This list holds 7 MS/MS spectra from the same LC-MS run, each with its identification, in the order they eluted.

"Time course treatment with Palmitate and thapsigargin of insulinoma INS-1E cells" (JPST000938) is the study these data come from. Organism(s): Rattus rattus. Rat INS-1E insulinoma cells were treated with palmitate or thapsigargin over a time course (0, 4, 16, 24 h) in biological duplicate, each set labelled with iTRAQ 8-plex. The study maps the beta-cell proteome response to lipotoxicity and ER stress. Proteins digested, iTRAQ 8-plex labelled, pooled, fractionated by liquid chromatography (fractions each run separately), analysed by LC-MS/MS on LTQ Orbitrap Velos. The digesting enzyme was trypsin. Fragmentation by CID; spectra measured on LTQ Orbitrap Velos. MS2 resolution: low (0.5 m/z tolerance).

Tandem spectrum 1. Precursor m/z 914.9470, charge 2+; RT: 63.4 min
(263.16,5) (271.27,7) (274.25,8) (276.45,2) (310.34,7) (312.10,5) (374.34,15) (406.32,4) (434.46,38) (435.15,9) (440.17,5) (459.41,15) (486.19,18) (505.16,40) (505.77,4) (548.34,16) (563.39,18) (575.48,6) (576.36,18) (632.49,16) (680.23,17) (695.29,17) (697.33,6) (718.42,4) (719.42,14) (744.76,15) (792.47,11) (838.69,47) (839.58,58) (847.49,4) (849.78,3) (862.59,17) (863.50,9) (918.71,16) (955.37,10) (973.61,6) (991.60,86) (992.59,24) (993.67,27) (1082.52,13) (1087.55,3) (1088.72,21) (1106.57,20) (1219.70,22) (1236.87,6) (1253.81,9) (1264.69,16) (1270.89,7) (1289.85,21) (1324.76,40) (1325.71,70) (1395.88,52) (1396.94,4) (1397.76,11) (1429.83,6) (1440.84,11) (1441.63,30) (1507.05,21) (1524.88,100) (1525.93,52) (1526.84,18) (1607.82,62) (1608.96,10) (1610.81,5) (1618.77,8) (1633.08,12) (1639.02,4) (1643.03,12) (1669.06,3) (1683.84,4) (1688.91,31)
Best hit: [iTRAQ8plex]-EAAFDETEQDLTR
Est. probability: 99%
Mods: an iTRAQ 8-plex tag on the N-terminus | Share of listed intensity explained: 41% | Measured neutral mass: 1827.879 Da
Assigned peaks:
| m/z | ion |
|---|---|
| 991.60 | y8 |
| 1325.71 | b9 |
| 1395.88 | y12 |
| 838.69 | b5 |
| 505.16 | b2 |
| 1324.76 | y11 |
| 434.46 | b1 |
| 992.59 | y8 M+1 |
| 1088.72 | y9-H2O |
| 1106.57 | y9 |
| 576.36 | b3 |
| 862.59 | y7 |
| 632.49 | y5 |
| 548.34 | a3 |
| 1440.84 | b10 |
| 863.50 | y7 M+1 |
| 1253.81 | y10 |
| 1236.87 | y10-NH3 |
| 973.61 | y8-H2O |
| 406.32 | a1 |
| 1396.94 | y12 M+1 |
| 276.45 | y2 |

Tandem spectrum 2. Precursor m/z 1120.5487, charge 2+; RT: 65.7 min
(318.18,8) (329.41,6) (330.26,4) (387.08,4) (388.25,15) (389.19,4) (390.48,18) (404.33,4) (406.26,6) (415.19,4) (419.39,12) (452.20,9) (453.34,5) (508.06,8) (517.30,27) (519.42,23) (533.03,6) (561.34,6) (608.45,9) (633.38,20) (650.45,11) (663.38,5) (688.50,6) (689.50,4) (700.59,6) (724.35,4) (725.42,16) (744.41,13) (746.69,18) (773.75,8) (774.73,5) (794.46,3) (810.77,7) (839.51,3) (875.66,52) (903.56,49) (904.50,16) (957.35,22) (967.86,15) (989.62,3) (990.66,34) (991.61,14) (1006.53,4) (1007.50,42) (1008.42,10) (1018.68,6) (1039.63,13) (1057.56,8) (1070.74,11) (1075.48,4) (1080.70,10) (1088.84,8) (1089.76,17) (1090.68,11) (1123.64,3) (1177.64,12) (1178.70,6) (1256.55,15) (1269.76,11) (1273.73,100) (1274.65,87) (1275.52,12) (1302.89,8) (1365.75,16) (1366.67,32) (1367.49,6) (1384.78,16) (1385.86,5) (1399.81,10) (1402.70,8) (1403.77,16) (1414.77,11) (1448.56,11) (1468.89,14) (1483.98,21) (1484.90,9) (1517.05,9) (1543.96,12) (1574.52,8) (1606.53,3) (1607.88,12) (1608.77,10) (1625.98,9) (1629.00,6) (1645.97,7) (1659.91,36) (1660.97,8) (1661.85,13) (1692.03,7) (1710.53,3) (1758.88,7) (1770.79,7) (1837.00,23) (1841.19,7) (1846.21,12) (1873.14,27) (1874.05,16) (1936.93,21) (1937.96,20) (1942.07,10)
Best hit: [iTRAQ8plex]-M[Oxidation]ESGIEPSVDLETLDER
Est. probability: 99%
Mods: an iTRAQ 8-plex tag on the N-terminus and oxidation on M1 | Share of listed intensity explained: 40% | From protein: BWK-1 (Gid8, A0A8I6AEK9) | Measured neutral mass: 2239.083 Da
Assigned peaks:
| m/z | ion |
|---|---|
| 1273.73 | y11 |
| 1274.65 | y11 M+1 |
| 875.66 | y7 |
| 1659.91 | y15 |
| 990.66 | y8 |
| 1936.93 | b15 |
| 633.38 | y5 |
| 1937.96 | b15 M+1 |
| 1089.76 | y9 |
| 725.42 | b4 |
| 1365.75 | b10 |
| 1384.78 | y12-H2O |
| 991.61 | y8 M+1 |
| 744.41 | y6-H2O |
| 1607.88 | b12 |
| 419.39 | y3 |
| 650.45 | b3-H2O |
| 1090.68 | y9 M+1 |
| 1608.77 | b12 M+1 |
| 452.20 | b1 |
| 1402.70 | y12 |
| 1660.97 | y15 M+1 |
| 1385.86 | y12-H2O M+1 |
| 1123.64 | a8 |

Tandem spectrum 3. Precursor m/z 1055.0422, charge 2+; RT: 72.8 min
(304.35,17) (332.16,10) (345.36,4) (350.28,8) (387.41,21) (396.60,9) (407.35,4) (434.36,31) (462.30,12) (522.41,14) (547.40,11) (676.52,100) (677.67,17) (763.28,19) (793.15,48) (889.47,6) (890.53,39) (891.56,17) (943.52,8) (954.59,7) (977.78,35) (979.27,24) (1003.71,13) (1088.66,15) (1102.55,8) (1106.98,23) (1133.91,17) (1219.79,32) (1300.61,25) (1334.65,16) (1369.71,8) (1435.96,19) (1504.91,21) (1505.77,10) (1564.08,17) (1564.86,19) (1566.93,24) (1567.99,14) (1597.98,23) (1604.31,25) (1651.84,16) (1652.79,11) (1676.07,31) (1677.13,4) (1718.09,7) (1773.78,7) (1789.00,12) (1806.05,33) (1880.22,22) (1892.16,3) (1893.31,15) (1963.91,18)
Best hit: [iTRAQ8plex]-ELGNGDIEGEDAFLLGR
Est. probability: 99%
Mods: an iTRAQ 8-plex tag on the N-terminus | Share of listed intensity explained: 47% | From protein: Leucine zipper protein 1 (Luzp1, Q9ESV1) | Measured neutral mass: 2108.070 Da
Assigned peaks:
| m/z | ion |
|---|---|
| 676.52 | y6 |
| 890.53 | b6 |
| 977.78 | y9 |
| 1219.79 | y11 |
| 434.36 | b1 |
| 1676.07 | y16 |
| 1300.61 | b10-H2O |
| 1106.98 | y10 |
| 1504.91 | b12 |
| 891.56 | b6 M+1 |
| 677.67 | y6 M+1 |
| 1334.65 | y12 |
| 1651.84 | b13 |
| 1088.66 | y10-H2O |
| 1003.71 | b7 |
| 1652.79 | b13 M+1 |
| 547.40 | b2 |
| 345.36 | y3 |
| 1677.13 | y16 M+1 |

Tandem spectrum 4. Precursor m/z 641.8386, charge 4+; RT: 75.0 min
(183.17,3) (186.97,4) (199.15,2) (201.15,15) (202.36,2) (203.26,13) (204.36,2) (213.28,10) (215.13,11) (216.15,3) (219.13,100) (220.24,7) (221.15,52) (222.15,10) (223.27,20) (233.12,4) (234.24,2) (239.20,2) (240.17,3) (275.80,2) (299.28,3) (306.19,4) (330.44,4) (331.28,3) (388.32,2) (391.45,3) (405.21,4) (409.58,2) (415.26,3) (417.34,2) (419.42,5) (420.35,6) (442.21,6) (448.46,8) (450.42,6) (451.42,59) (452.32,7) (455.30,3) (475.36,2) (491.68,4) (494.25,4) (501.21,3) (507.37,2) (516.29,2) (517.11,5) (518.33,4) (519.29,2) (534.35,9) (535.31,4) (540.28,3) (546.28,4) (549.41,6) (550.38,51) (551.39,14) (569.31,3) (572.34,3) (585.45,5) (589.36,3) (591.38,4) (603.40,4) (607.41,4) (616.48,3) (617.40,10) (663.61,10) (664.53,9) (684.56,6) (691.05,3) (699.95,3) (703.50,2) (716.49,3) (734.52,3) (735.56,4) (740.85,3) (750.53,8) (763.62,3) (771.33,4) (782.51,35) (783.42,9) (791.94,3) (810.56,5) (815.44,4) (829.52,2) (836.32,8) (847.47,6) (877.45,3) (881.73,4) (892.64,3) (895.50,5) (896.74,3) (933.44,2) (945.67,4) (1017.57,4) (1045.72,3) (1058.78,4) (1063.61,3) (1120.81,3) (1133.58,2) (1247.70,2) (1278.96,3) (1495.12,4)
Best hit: [iTRAQ8plex]-DGGTFISDADDVVSAM[Oxidation]IVK[iTRAQ8plex]
Est. probability: 99%
Mods: an iTRAQ 8-plex tag on the N-terminus, oxidation on M16 and an iTRAQ 8-plex tag on K19 | Share of listed intensity explained: 33% | Measured neutral mass: 2563.325 Da
Assigned peaks:
| m/z | ion |
|---|---|
| 451.42 | y1 |
| 550.38 | y2 |
| 782.51 | b5 |
| 551.39 | y2 M+1 |
| 617.40 | b4-H2O |
| 663.61 | y3 |
| 783.42 | b5 M+1 |
| 534.35 | b3 |
| 448.46 | b6++ |
| 452.32 | y1 M+1 |
| 420.35 | b1 |
| 895.50 | b6 |
| 810.56 | y4 |
| 535.31 | b3 M+1 |
| 881.73 | y5 |
| 699.95 | b11++ |
| 734.52 | y11++ |

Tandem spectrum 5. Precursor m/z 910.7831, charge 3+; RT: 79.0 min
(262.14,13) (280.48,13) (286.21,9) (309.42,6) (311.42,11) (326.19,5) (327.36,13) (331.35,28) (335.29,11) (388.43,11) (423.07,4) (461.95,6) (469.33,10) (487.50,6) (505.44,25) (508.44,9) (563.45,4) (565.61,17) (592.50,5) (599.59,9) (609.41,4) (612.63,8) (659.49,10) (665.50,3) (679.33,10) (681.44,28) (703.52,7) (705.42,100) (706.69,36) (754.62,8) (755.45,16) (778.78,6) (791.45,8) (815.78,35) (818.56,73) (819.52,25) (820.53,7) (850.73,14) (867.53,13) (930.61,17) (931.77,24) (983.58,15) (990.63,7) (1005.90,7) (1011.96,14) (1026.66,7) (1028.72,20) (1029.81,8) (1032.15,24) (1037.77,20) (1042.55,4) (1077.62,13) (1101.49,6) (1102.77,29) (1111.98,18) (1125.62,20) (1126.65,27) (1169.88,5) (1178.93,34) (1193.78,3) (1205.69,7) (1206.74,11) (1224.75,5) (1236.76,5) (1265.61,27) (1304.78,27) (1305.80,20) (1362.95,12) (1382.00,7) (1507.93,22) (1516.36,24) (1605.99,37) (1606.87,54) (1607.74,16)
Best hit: [iTRAQ8plex]-TVYFDFQVGDEPPILPDM[Oxidation]GNR
Est. probability: 99%
Mods: an iTRAQ 8-plex tag on the N-terminus and oxidation on M18 | Share of listed intensity explained: 41% | From protein: Transmembrane emp24 domain-containing protein 3 (Tmed3, Q6AY25) | Measured neutral mass: 2729.327 Da
Assigned peaks:
| m/z | ion |
|---|---|
| 705.42 | y6 |
| 818.56 | y7 |
| 1605.99 | b11 |
| 815.78 | b4 |
| 1304.78 | b8 |
| 505.44 | b2 |
| 819.52 | y7 M+1 |
| 1032.15 | y18++ |
| 931.77 | y8 |
| 1125.62 | y10 |
| 1028.72 | y9 |
| 1305.80 | b8 M+1 |
| 930.61 | b5 |
| 1077.62 | b6 |
| 754.62 | y14-H2O++ |
| 1029.81 | y9 M+1 |
| 1205.69 | b7 |
| 487.50 | b2-H2O |
| 1236.76 | y11-H2O |
| 563.45 | y10++ |

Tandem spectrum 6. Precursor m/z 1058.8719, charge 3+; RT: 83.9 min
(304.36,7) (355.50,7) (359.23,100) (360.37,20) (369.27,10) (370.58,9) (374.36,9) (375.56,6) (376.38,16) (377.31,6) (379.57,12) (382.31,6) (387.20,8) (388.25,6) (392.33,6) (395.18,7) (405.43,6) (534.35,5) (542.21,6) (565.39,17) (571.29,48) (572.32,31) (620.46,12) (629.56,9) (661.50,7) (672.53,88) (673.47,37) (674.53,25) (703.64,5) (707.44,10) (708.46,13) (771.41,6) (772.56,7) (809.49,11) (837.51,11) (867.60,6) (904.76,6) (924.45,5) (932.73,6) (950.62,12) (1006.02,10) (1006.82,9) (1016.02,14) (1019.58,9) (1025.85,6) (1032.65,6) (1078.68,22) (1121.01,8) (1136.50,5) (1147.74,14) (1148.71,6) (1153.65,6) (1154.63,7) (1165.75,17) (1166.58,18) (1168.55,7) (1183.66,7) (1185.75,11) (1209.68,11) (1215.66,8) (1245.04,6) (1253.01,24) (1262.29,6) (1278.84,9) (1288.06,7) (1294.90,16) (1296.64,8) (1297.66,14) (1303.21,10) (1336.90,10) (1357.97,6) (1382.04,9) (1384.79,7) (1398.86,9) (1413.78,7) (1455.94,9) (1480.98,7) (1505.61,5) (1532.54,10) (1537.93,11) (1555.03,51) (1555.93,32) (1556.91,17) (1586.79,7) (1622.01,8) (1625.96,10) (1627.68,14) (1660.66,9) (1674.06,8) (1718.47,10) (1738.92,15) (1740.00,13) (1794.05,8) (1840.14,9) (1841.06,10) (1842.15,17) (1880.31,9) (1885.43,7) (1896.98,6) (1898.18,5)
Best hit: [iTRAQ8plex]-DLSSPSQYDTGVALTGLSC[Carbamidomethyl]FVTPDLAR
Est. probability: 99%
Mods: an iTRAQ 8-plex tag on the N-terminus and carbamidomethylation on C19 | Share of listed intensity explained: 47% | From protein: AP-3 complex subunit delta-1 (Ap3d1, F7F0K5) | Measured neutral mass: 3173.594 Da
Assigned peaks:
| m/z | ion |
|---|---|
| 359.23 | y3 |
| 672.53 | y6 |
| 1555.03 | b12 |
| 571.29 | y5 |
| 673.47 | y6 M+1 |
| 1555.93 | b12 M+1 |
| 1078.68 | y9 or y20++ |
| 360.37 | y3 M+1 |
| 1165.75 | y10 |
| 1738.92 | b14 |
| 1297.66 | b9 |
| 1147.74 | y10-H2O |
| 1740.00 | b14 M+1 |
| 620.46 | b3 |
| 1537.93 | b12-NH3 |
| 1841.06 | b15 M+1 |
| 707.44 | b4 |
| 1006.02 | b17++ |
| 1625.96 | b13 |
| 1019.58 | b7 |
| 1840.14 | b15 |
| 1278.84 | y11 |
| 1455.94 | b11 |
| 1398.86 | b10 |
| 1154.63 | a8 |
| 771.41 | y7 |
| 392.33 | a1 |
| 1896.98 | b16 |

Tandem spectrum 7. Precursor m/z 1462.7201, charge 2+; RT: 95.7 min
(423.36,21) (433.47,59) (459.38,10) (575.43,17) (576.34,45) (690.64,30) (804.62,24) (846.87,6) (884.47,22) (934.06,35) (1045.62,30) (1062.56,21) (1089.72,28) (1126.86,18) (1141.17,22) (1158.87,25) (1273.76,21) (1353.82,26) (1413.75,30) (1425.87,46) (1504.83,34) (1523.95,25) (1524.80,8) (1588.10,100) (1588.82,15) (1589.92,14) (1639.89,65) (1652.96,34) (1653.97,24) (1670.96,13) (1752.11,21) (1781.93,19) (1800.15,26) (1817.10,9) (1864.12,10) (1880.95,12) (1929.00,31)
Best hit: [iTRAQ8plex]-GVDLDQLLDM[Oxidation]SYEQLM[Oxidation]QLYSAR
Est. probability: 90%
Mods: an iTRAQ 8-plex tag on the N-terminus, oxidation on M10 and oxidation on M16 | Share of listed intensity explained: 35% | Measured neutral mass: 2923.426 Da
Assigned peaks:
| m/z | ion |
|---|---|
| 433.47 | a2 |
| 576.34 | b3 |
| 1652.96 | b12-H2O |
| 1504.83 | y12 |
| 1045.62 | b7 |
| 1800.15 | b13 |
| 1158.87 | b8 |
| 804.62 | b5 |
| 884.47 | y7 |
| 1273.76 | b9 |
| 1781.93 | b13-H2O |
| 1670.96 | b12 |